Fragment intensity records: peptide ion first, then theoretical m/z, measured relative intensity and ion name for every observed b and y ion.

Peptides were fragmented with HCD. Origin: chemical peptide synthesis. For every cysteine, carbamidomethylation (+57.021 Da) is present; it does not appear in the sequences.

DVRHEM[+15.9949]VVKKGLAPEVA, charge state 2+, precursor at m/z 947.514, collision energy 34
1479.810=13 (b13)
982.477=35 (b8)
902.991=44 (b16 2+)
890.001=71 (y16 2+)
883.409=28 (b7)
853.456=31 (b15 2+)
784.456=22 (y8)
740.409=64 (b13 2+)
704.890=25 (b12 2+)
648.348=16 (b11 2+)
637.305=26 (b5)
619.837=14 (b10 2+)
508.263=14 (b4)
486.256=19 (y5)
415.219=100 (y4)
371.204=21 (b3)
189.123=13 (y2)

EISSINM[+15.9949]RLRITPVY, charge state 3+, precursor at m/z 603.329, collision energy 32
839.969=2 (y14 2+)
813.953=15 (b14 2+)
783.427=75 (y13 2+)
739.911=11 (y12 2+)
715.893=10 (b12 2+)
696.395=6 (y11 2+)
639.853=6 (y10 2+)
582.832=1 (y9 2+)
530.776=1 (b9 2+)
509.314=1 (y8 2+)
479.250=1 (y4)
378.202=5 (y3)
330.166=1 (b3)
281.150=1 (y2)
243.134=10 (b2)
182.081=100 (y1)

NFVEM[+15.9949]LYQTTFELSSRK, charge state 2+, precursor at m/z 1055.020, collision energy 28
1472.774=35 (y12)
1359.690=99 (y11)
1196.627=96 (y10)
1068.568=83 (y9)
997.998=18 (y16 2+)
967.521=85 (y8)
924.464=100 (y15 2+)
913.412=13 (b7)
874.930=42 (y14 2+)
866.473=31 (y7)
810.409=41 (y13 2+)
750.349=58 (b6)
719.405=24 (y6)
637.265=42 (b5)
590.362=36 (y5)
490.230=43 (b4)
477.278=60 (y4)
390.246=28 (y3)
361.187=65 (b3)
262.119=74 (b2)

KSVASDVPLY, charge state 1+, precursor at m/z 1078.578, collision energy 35
897.504=9 (b9)
784.420=5 (b8)
687.367=79 (b7)
588.299=100 (b6)
491.286=5 (y4)
473.272=19 (b5)
392.218=41 (y3)
386.240=17 (b4)
315.203=17 (b3)
295.165=7 (y2)
216.134=6 (b2)
182.081=2 (y1)

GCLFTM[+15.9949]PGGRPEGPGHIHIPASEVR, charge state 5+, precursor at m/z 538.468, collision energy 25
982.016=2 (y19 2+)
933.490=1 (y18 2+)
904.979=1 (y17 2+)
876.469=1 (y16 2+)
737.708=2 (y21 3+)
726.295=5 (b6)
704.025=4 (y20 3+)
685.370=1 (y13 2+)
658.352=1 (y6)
655.013=100 (y19 3+)
622.662=14 (y18 3+)
603.655=30 (y17 3+)
584.648=31 (y16 3+)
579.260=4 (b5)
532.615=2 (y15 3+)
500.264=1 (y14 3+)
478.212=2 (b4)
454.751=1 (y8 2+)
331.143=8 (b3)
218.059=24 (b2)
175.119=2 (y1)

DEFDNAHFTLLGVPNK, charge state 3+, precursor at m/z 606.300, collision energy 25
1190.511=4 (b10)
1125.641=1 (y10)
1077.427=2 (b9)
988.583=3 (y9)
851.433=1 (y15 2+)
841.514=3 (y8)
786.912=100 (y14 2+)
740.466=3 (y7)
713.378=29 (y13 2+)
680.812=1 (b12 2+)
655.864=14 (y12 2+)
627.382=8 (y6)
598.843=3 (y11 2+)
595.759=1 (b10 2+)
563.324=3 (y10 2+)
539.217=1 (b9 2+)
514.298=14 (y5)
457.277=2 (y4)
392.145=2 (b3)
358.208=19 (y3)
314.195=2 (y6 2+)
261.156=1 (y2)
245.077=25 (b2)
147.113=1 (y1)

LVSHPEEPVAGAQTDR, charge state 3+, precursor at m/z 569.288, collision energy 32
1269.607=2 (y12)
1187.605=1 (b12)
1116.568=3 (b11)
1059.547=4 (b10)
1043.512=1 (y10)
988.510=19 (b9)
914.469=4 (y9)
889.441=11 (b8)
817.416=7 (y8)
796.887=1 (y15 2+)
792.389=60 (b7)
747.353=2 (y14 2+)
718.348=100 (y7)
663.346=5 (b6)
647.311=74 (y6)
635.307=1 (y12 2+)
590.289=15 (y5)
558.788=1 (b11 2+)
534.303=1 (b5)
530.277=2 (b10 2+)
519.252=26 (y4)
494.759=2 (b9 2+)
457.738=4 (y9 2+)
445.224=35 (b8 2+)
437.251=11 (b4)
396.698=6 (b7 2+)
391.194=18 (y3)
359.678=5 (y7 2+)
332.177=1 (b6 2+)
324.159=2 (y6 2+)
295.648=3 (y5 2+)
290.146=4 (y2)
260.130=4 (y4 2+)
213.160=10 (b2)
175.119=12 (y1)

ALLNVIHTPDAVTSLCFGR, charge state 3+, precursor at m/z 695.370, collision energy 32
1573.779=1 (y14)
1545.864=1 (b15)
1460.695=6 (y13)
1323.636=12 (y12)
1244.700=6 (b12)
1222.589=39 (y11)
1145.631=23 (b11)
1125.536=3 (y10)
1074.594=9 (b10)
1010.509=10 (y9)
950.491=14 (y17 2+)
939.472=12 (y8)
893.949=11 (y16 2+)
862.515=18 (b8)
840.403=100 (y7)
836.927=3 (y15 2+)
787.393=4 (y14 2+)
761.467=6 (b7)
739.356=62 (y6)
730.851=9 (y13 2+)
673.377=3 (b13 2+)
662.322=2 (y12 2+)
652.324=35 (y5)
624.408=2 (b6)
622.854=1 (b12 2+)
611.798=2 (y11 2+)
573.319=8 (b11 2+)
539.240=54 (y4)
537.801=11 (b10 2+)
511.324=9 (b5)
470.239=1 (y8 2+)
420.705=4 (y7 2+)
412.255=5 (b4)
379.209=15 (y3)
370.181=1 (y6 2+)
326.665=5 (y5 2+)
298.213=10 (b3)
270.123=2 (y4 2+)
232.140=6 (y2)
185.128=53 (b2)
175.119=5 (y1)

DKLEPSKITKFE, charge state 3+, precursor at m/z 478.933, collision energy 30
1078.578=1 (y9)
1012.567=1 (b9)
949.535=13 (y8)
911.520=1 (b8)
852.483=4 (y7)
798.436=5 (b7)
765.451=5 (y6)
670.341=6 (b6)
660.382=2 (y11 2+)
644.369=2 (b11 2+)
637.356=24 (y5)
596.335=24 (y10 2+)
583.309=3 (b5)
570.835=4 (b10 2+)
539.793=8 (y9 2+)
524.271=35 (y4)
506.787=1 (b9 2+)
486.256=31 (b4)
475.271=100 (y8 2+)
456.263=3 (b8 2+)
426.745=4 (y7 2+)
423.224=15 (y3)
399.721=1 (b7 2+)
383.229=11 (y6 2+)
357.213=14 (b3)
335.674=1 (b6 2+)
319.181=7 (y5 2+)
295.129=25 (y2)
292.158=1 (b5 2+)
244.129=23 (b2)
243.632=1 (b4 2+)
148.060=25 (y1)

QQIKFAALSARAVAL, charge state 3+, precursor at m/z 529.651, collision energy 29
1089.641=2 (y11)
942.573=3 (y10)
871.536=11 (y9)
800.499=26 (y8)
787.446=10 (b7)
729.943=2 (y14 2+)
728.425=17 (b14 2+)
716.409=3 (b6)
692.907=14 (b13 2+)
687.415=100 (y7)
665.914=4 (y13 2+)
645.372=1 (b5)
643.372=5 (b12 2+)
609.372=6 (y12 2+)
607.854=2 (b11 2+)
600.383=26 (y6)
529.346=25 (y5)
498.303=1 (b4)
494.285=1 (b9 2+)
450.769=2 (b8 2+)
400.753=2 (y8 2+)
394.227=4 (b7 2+)
370.208=5 (b3)
358.708=2 (b6 2+)
344.211=1 (y7 2+)
302.207=1 (y3)
257.124=9 (b2)
203.139=34 (y2)
132.102=53 (y1)

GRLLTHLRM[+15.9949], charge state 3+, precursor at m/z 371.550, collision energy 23
678.405=6 (b6)
673.345=5 (y5)
572.297=35 (y4)
541.346=52 (b5)
474.299=11 (b8 2+)
450.260=10 (y7 2+)
440.298=35 (b4)
435.238=100 (y3)
396.248=7 (b7 2+)
393.718=2 (y6 2+)
339.706=47 (b6 2+)
337.176=13 (y5 2+)
327.214=13 (b3)
322.154=17 (y2)
286.652=54 (y4 2+)
271.176=8 (b5 2+)
214.130=4 (b2)
166.053=7 (y1)

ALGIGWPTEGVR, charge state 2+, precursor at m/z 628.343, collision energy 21
1081.568=2 (b11)
1071.558=18 (y10)
1014.537=4 (y9)
925.478=1 (b9)
901.453=87 (y8)
844.431=25 (y7)
695.388=1 (b7)
658.352=100 (y6)
598.335=38 (b6)
592.825=3 (y11 2+)
561.299=2 (y5)
536.283=20 (y10 2+)
507.772=7 (y9 2+)
460.251=2 (y4)
451.230=1 (y8 2+)
422.719=3 (y7 2+)
412.255=10 (b5)
355.234=23 (b4)
331.209=3 (y3)
329.680=1 (y6 2+)
242.150=18 (b3)
185.128=8 (b2)
175.119=2 (y1)